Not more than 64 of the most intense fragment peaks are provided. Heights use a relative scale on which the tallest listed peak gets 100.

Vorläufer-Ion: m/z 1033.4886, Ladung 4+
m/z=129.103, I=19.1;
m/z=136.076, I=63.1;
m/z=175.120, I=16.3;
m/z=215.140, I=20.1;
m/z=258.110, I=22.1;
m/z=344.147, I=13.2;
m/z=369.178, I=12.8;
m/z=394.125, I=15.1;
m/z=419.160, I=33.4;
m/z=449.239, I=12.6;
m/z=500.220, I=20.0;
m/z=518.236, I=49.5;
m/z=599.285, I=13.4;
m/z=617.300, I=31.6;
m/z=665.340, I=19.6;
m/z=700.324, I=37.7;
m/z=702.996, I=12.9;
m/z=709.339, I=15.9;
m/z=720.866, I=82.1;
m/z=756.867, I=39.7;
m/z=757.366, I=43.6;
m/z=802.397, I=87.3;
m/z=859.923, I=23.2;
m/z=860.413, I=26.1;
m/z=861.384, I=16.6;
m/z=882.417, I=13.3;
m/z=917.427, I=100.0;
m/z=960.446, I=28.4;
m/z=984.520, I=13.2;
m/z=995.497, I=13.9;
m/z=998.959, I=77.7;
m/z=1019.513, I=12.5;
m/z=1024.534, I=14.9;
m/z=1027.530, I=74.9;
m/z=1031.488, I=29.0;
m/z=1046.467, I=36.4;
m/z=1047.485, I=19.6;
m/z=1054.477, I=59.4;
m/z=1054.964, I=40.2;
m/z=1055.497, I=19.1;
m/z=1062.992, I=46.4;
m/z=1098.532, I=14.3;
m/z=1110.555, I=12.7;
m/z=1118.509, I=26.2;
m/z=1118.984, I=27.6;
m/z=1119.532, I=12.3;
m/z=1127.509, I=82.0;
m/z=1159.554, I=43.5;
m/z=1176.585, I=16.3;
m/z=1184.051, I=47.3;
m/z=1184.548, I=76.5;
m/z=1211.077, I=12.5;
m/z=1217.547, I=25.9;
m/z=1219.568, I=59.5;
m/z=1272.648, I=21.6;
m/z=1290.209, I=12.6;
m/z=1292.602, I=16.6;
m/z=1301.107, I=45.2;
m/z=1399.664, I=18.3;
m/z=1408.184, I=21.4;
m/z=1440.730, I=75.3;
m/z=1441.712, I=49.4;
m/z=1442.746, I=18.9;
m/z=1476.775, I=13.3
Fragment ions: 175.120 [y1 +R]; 917.427 [y8]; 1046.467 [y9 +E]; 1159.554 [y10 +L]; 1272.648 [y11 +L]; 1440.730 [y13 +PA]; 720.866 [y13++]; 802.397 [y14++ +Y]; 859.923 [y15++ +D]; 998.959 [y17++ +YD]; 1062.992 [y18++ +Q]; 1127.509 [y19++ +E]; 1184.051 [y20++ +L]; 1219.568 [y21++ +A]; 1301.107 [y22++ +Y]; 1408.184 [y24++ +TL]; 419.160 [b4]; 518.236 [b5 +V]; 617.300 [b6 +V]; 861.384 [b8 +ED]; 960.446 [b9 +V]; 1031.488 [b10 +A]; 1217.547 [b12 +GE]; 1054.477 [y18-NH3++]; 1118.509 [y19-H2O++]; 1118.984 [y19-NH3++]; 1211.077 [y21-NH3++]; 1292.602 [y22-NH3++]; 500.220 [b5-H2O]; 599.285 [b6-H2O]; 1399.664 [b14-H2O]; 215.140 [TL internal]; 258.110 [EQ internal]; 344.147 [VED internal]; 394.125 [YDD internal]; 449.239 [TLYA internal]; 136.076 [immonium Y]; 1184.548 [y20++ M+1]
Rank 1: ATMDVVEDVAGEVTLYALEQYDDYPALLED[Methyl]HFGGSQR
P(correct): 45%
Runners-up: ATMDVVEDVAGEVTLYALEQYDDYPALLE[Methyl]DHFGGSQR [15%]; ATMDVVEDVAGEVTLYALEQYDDYPALLEDHFGGSQR[Methyl] [15%]; something else [25%]
The doubt is over which residue is modified.
Measured neutral mass: 4129.925 Da

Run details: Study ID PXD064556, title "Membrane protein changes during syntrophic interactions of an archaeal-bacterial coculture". The study's record names Nitratidesulfovibrio vulgaris str. Hildenborough and Methanococcus maripaludis S2. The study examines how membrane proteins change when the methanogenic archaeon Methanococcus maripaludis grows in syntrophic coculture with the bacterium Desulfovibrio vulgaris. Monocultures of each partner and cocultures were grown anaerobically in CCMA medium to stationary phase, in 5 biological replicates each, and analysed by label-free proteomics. Sample conditions: treatment: monoculture; material: whole cells; medium: CCMA medium, anaerobic, 37 °C; time: stationary phase. Proteins were digested with trypsin. These are HCD spectra acquired on Orbitrap Exploris 480.